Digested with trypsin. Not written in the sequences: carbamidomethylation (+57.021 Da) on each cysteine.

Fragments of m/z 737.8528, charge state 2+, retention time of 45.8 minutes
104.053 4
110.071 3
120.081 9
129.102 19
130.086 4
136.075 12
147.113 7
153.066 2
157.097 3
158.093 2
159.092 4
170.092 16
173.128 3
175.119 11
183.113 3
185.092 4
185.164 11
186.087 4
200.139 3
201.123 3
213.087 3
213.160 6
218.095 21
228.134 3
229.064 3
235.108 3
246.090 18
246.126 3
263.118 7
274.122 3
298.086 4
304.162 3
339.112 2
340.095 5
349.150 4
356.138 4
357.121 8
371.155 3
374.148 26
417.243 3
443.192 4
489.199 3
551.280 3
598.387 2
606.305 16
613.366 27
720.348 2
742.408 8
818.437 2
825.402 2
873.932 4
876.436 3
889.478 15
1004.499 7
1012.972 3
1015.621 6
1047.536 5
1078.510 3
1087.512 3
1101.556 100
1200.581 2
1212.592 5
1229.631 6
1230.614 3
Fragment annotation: 175.119 -> y1 | 304.162 -> y2 | 417.243 -> y3 | 613.366 -> y5 | 742.408 -> y6 | 889.478 -> y7 | 1004.499 -> y8 | 1101.556 -> y9 | 551.280 -> y9^2 | 246.090 -> b2 | 374.148 -> b3 | 158.093 -> y1-NH3 | 1212.592 -> y10-NH3 | 606.305 -> y10-H2O^2 | 229.064 -> b2-NH3 | 356.138 -> b3-H2O | 357.121 -> b3-NH3 | 218.095 -> a2 | 185.092 -> internal-PD-CO | 185.164 -> internal-VI-CO | 213.087 -> internal-PD | 213.160 -> internal-VI | 489.199 -> internal-PDFE | 104.053 -> imm(M) | 120.081 -> imm(F)
Possible peptides: {"NMQPDFEPVIER": "99%"}
Calculated mass: 1473.6922 Da
Bond coverage: 9 of 11
Measured neutral mass: 1473.691 Da